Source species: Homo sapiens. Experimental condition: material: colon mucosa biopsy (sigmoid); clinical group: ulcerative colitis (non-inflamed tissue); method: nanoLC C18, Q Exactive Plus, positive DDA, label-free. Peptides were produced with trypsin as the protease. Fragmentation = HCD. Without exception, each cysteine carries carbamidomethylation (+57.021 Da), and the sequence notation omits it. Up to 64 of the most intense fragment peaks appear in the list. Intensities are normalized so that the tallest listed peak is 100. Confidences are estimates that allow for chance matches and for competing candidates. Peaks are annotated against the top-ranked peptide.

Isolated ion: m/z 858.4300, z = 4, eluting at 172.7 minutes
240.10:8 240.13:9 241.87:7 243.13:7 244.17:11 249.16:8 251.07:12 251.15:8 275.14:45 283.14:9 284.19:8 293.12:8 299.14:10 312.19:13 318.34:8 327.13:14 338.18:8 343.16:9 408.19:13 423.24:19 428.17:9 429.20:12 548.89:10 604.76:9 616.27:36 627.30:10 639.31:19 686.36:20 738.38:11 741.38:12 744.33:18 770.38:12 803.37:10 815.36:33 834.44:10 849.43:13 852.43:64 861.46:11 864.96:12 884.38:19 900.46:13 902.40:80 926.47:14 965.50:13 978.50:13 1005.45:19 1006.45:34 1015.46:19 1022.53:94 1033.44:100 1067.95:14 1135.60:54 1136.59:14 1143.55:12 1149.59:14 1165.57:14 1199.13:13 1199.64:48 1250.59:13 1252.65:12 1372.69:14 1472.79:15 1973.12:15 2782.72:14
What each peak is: 251.15 [int(HL)], 327.13 [int(PDN)], 338.18 [int(SHL)], 408.19 [b7++], 423.24 [y3], 616.27 [b5], 639.31 [y5], 738.38 [y6], 744.33 [b6], 815.36 [b7], 852.43 [y7], 884.38 [b8-H2O], 902.40 [b8], 965.50 [y8], 1005.45 [a9], 1006.45 [a9 isotope], 1022.53 [y9], 1033.44 [b9], 1135.60 [y10], 1199.13 [y22++], 1199.64 [y22++ isotope], 1472.79 [y13]
Interpretation: ERNTDQASMPDNTAAQKVSHLLGINVTDFTR at M+1 (prob. 0.90)
Molecular formula: C143H233N45O51S | Theoretical neutral mass: 3428.6743 Da | Intensity explained: 59% | Protein match: Myosin-9 (MYH9, P35579) | Species: Homo sapiens | Neutral mass: 3429.691 Da (M+1 peak) | Order taken from the database: E1-D5, P10-V18, S19-L21, T27-D28, F29-R31